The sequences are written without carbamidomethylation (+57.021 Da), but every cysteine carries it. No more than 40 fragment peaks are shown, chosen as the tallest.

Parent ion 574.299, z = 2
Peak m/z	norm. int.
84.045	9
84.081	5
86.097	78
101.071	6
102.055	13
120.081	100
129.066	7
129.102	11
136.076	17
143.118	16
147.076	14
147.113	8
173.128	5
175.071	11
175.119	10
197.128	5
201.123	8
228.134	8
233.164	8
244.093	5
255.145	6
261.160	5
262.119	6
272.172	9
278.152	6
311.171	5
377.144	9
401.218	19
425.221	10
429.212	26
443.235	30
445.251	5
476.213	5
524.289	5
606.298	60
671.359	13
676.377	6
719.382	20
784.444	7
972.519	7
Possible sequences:
- (-17.03)-QGLFLYGNPR (99%)
Backbone bonds with an ion: 5 of 9
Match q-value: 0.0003
Measured neutral mass: 1146.583 Da
Residues the ladder does not order: Q1-F4, G7-N8
Annotation: 84.045 -> a1 | 86.097 -> Imm-L/I | 101.071 -> Imm-Q | 120.081 -> Imm-F | 136.076 -> Imm-Y | 175.119 -> y1 | 233.164 -> int. LF-CO | 255.145 -> y2-NH3 | 261.160 -> int. LF | 272.172 -> y2 | 401.218 -> a4 | 425.221 -> y4-H2O | 429.212 -> b4 | 443.235 -> y4 | 524.289 -> b5-H2O | 606.298 -> y5 | 719.382 -> y6

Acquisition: Conditions of this sample: organism: Synechococcus; treatment: cyanophage infection. Proteins were proteolysed with trypsin. Setup: Q Exactive, HCD.